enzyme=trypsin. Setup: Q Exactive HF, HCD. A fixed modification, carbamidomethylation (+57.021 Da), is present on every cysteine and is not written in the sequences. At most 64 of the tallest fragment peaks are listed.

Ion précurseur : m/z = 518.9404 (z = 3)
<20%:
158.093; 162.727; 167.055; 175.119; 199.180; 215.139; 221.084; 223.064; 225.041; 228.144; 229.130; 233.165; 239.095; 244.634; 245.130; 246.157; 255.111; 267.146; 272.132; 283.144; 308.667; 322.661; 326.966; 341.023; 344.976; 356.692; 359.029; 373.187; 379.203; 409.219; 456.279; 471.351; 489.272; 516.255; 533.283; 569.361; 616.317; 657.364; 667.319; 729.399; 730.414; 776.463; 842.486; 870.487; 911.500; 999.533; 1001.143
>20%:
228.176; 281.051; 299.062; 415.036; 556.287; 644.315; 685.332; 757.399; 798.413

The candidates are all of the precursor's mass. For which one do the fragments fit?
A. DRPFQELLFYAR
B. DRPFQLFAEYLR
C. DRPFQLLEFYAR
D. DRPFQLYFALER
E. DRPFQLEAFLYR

C = DRPFQLLEFYAR. Ion matches (b and y): 10 for A, 9 for B, 15 for C, 9 for D and 9 for E.

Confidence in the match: almost certain, 99%
Identified fragments:
- y1-NH3+, 158.093
- y1+, 175.119
- y2-H2O+, 228.144
- y2-NH3+, 229.130
- y2+, 246.157
- b2-NH3+, 255.111
- b2+, 272.132
- b5++, 322.661
- PFQ internal, 373.187
- b6++, 379.203
- y3+, 409.219
- b4+, 516.255
- y4+, 556.287
- a5+, 616.317
- b5+, 644.315
- y5-H2O+, 667.319
- y5+, 685.332
- a6+, 729.399
- b6+, 757.399
- y6+, 798.413
- a7+, 842.486
- b7+, 870.487
- y7+, 911.500
- b8+, 999.533